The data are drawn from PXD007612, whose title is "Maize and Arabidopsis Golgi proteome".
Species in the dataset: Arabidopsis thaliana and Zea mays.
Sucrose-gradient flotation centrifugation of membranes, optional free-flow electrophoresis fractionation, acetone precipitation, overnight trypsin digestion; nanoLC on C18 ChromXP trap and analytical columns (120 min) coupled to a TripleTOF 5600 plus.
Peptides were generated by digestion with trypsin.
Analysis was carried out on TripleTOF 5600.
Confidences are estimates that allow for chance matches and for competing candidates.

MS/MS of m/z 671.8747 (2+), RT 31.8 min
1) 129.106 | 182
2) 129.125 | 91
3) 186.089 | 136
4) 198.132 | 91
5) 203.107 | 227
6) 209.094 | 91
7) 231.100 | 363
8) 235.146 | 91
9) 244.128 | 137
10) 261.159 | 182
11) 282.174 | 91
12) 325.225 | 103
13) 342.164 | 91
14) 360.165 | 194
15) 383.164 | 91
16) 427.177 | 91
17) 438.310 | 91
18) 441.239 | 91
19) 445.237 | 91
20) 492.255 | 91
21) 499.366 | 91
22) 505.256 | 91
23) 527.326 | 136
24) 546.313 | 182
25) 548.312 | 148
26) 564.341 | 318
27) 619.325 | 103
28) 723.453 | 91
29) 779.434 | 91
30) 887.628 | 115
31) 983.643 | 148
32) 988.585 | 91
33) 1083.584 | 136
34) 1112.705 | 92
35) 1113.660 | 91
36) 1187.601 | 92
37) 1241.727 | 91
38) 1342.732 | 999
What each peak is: 231.100: b_2+; 203.107: a_2+; 261.159: y_2+; 546.313: y_4+; 129.106: y_1-H2O+; 548.312: y_9-NH3++; 983.643: y_8+; 244.128: y_2-NH3+; 325.225: int. PVK; 438.310: int. PVKL; 779.434: b_7-H2O+; 1241.727: y_10+
First choice: TEEPVKLWVNK, confident, 99%
Mods: none
Error: +4.2 ppm
Backbone bonds with an ion: 5 of 10
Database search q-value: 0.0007
Precursor neutral mass: 1341.735 Da
Order not fixed by the main ion series: P4-L7, W8-V9, N10-K11